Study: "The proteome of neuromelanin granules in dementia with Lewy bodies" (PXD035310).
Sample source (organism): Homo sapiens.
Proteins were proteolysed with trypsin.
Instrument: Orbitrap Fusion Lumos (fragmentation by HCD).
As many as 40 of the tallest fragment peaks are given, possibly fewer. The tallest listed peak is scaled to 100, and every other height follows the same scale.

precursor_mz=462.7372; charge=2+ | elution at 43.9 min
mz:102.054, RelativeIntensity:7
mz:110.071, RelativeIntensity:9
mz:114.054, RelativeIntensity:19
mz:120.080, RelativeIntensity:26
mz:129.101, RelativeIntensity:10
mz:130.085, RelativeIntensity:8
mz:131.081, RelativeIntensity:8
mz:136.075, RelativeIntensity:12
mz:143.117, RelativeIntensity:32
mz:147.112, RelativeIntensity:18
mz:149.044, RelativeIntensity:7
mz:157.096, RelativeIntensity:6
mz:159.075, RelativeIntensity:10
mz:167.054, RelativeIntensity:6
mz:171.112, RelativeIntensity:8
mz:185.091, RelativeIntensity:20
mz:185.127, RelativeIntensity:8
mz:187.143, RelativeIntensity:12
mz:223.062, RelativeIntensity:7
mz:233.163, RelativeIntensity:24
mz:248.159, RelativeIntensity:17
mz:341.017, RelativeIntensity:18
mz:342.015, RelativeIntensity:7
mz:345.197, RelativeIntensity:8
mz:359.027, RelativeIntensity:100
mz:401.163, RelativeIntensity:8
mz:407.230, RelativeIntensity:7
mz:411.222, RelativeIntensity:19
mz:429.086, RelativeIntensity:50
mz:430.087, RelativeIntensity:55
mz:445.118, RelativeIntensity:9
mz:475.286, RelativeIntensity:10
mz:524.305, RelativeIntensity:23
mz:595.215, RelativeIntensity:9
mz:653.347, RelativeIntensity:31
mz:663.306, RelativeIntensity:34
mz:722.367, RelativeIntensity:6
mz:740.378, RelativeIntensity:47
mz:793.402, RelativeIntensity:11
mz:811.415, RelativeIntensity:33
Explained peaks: 740.378 (y6), 811.415 (y7), 653.347 (y5), 524.305 (y4), 185.091 (b2), 114.054 (b1), 411.222 (y3), 147.112 (y1), 248.159 (y2), 136.075 (immonium Y), 793.402 (y7-H2O), 129.101 (y1-H2O), 401.163 (b4), 130.085 (y1-NH3), 102.054 (immonium E), 722.367 (y6-H2O), 157.096 (a2)
Match: [+42.0106]-AASELYTK (0.99)
Modified residues: acetylation on the N-terminus; Elemental formula: C41H65N9O15; Theoretical neutral mass: 923.4600 Da; Explained intensity: 39%; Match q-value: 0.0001; Species: Homo sapiens